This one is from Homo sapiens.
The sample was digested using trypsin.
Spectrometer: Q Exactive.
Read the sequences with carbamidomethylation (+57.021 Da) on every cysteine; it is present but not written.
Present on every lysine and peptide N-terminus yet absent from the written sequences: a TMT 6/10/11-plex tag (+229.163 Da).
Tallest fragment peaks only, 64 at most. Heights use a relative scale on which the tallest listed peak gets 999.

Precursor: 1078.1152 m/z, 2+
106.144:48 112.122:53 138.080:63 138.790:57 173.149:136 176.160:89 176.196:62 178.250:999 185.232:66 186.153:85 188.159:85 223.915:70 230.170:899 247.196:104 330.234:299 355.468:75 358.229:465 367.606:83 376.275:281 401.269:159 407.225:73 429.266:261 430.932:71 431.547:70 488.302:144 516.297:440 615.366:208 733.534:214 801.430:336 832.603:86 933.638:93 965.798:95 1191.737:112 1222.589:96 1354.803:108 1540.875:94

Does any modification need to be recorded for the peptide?
The answer is no.

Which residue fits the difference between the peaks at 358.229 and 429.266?
The spacing of 71.037 matches alanine (A), whose residue mass is 71.037.

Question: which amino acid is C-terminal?
K, that is, lysine.

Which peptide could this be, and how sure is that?
QASVADYEETVKK
Match probability: 99%
Other possibilities: none found

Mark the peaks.
230.170 intact tag | 330.234 a1 | 358.229 b1 | 376.275 y1 | 401.269 a2 | 429.266 b2 | 488.302 a3 | 516.297 b3 | 615.366 b4 | 733.534 y2 | 801.430 b6 | 832.603 y3 | 1191.737 y6 | 1222.589 b9 | 1354.803 y7 | 1540.875 y9

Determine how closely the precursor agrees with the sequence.
Theoretical m/z 1078.1143; mass error +0.8 ppm.